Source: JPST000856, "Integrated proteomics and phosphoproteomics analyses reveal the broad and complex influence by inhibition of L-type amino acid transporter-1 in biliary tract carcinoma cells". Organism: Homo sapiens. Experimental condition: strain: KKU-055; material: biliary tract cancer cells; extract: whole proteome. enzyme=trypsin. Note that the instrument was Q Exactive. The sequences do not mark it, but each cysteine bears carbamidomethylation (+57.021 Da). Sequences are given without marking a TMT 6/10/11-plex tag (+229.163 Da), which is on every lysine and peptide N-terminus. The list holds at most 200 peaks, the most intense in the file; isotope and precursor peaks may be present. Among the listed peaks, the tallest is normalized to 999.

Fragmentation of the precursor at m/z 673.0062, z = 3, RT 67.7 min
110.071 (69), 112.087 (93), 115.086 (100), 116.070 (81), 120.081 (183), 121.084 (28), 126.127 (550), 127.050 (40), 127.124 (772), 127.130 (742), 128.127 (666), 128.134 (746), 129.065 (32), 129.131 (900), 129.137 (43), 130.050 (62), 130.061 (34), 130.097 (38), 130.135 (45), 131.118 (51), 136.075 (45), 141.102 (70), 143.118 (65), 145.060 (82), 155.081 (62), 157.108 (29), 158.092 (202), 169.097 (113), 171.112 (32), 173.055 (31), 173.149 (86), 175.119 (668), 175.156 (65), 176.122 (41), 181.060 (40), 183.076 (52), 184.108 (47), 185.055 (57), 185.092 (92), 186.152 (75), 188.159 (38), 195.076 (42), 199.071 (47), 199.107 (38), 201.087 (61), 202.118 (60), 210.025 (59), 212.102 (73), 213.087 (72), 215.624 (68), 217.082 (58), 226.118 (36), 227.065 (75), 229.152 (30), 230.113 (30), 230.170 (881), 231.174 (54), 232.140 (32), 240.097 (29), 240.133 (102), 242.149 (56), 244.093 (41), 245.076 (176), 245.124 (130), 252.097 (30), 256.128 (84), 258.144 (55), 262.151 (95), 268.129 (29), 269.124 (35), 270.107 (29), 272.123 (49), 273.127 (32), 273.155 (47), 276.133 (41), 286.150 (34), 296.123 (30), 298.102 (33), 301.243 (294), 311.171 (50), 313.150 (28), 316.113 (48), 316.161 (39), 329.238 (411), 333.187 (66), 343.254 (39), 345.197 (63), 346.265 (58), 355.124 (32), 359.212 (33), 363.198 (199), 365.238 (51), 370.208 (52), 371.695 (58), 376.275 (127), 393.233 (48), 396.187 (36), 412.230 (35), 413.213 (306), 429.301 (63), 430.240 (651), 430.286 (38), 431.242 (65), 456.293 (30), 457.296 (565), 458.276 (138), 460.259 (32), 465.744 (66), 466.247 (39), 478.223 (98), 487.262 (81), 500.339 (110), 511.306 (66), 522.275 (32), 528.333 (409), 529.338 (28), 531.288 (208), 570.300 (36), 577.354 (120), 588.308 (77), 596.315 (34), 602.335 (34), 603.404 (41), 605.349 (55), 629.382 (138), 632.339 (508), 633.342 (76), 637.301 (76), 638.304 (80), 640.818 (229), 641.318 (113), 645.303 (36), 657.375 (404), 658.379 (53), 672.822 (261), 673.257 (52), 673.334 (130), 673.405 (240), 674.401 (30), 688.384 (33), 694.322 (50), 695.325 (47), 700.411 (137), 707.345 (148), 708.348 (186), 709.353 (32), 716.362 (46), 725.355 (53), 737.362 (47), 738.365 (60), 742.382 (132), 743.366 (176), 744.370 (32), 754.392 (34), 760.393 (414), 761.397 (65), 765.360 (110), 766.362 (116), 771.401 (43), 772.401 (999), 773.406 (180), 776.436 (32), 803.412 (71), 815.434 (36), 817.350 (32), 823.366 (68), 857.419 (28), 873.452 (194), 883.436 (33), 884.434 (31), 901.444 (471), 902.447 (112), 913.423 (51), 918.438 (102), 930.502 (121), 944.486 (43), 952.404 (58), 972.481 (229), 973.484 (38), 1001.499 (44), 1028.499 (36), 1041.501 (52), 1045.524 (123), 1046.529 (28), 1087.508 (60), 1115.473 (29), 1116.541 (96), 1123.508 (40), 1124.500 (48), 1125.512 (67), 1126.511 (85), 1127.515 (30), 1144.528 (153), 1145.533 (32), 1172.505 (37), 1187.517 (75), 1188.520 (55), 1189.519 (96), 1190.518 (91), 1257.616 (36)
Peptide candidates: {"VQAEDEAN(deam)GLQTTPASR": "high"}
Modifications: deamidation on N8
Formula: C80[13C]4H138N23[15N]O33
Mass error: +0.2 ppm
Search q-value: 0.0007
Source protein: CAP-Gly domain-containing linker protein 1 (CLIP1, P30622)
Observed mass: 2015.997 Da
Peak identities:
112.087  R-NH3 immonium
126.127  reporter ion
127.124  reporter ion
127.130  reporter ion
128.127  reporter ion
128.134  reporter ion
129.131  reporter ion
129.137  reporter ion
130.135  reporter ion
141.102  int PA-CO
143.118  int GL-CO
145.060  int N(deam)G-CO
157.108  y1-H2O
158.092  y1-NH3
169.097  int PA
171.112  int GL
173.055  int N(deam)G
175.119  y1
176.122  y1 iso1
183.076  int AE-H2O
199.107  int TP
201.087  int AE
202.118  int QT-CO
212.102  int QT-H2O
215.624  y4^2
217.082  int ED-CO
227.065  int ED-H2O
230.113  int QT
230.170  intact tag
231.174  intact tag iso1
242.149  int LQ
244.093  int AN(deam)G
245.076  int ED
245.124  y2-NH3
256.128  int PAS
262.151  y2
298.102  int AED-H2O
301.243  a1
316.113  int AED
316.161  y3-NH3
329.238  b1
333.187  y3
371.695  y7-H2O^2
412.230  y4-H2O
413.213  y4-NH3
429.301  a2
430.240  y4
431.242  y4 iso1
457.296  b2
500.339  a3
511.306  b3-NH3
528.333  b3
529.338  b3 iso1
531.288  y5
629.382  a4
632.339  y6
633.342  y6 iso1
657.375  b4
658.379  b4 iso1
742.382  y7-H2O
743.366  y7-NH3
744.370  y7-NH3 iso1
754.392  b5-H2O
760.393  y7
761.397  y7 iso1
772.401  b5
773.406  b5 iso1
873.452  a6
883.436  b6-H2O
884.434  b6-H2O iso1
901.444  b6
902.447  b6 iso1
930.502  y9
944.486  a7
972.481  b7
973.484  b7 iso1
1028.499  y10-NH3
1045.524  y10
1046.529  y10 iso1
1087.508  b8
1116.541  a9
1126.511  b9-H2O
1127.515  b9-H2O iso1
1144.528  b9
1145.533  b9 iso1
1257.616  b10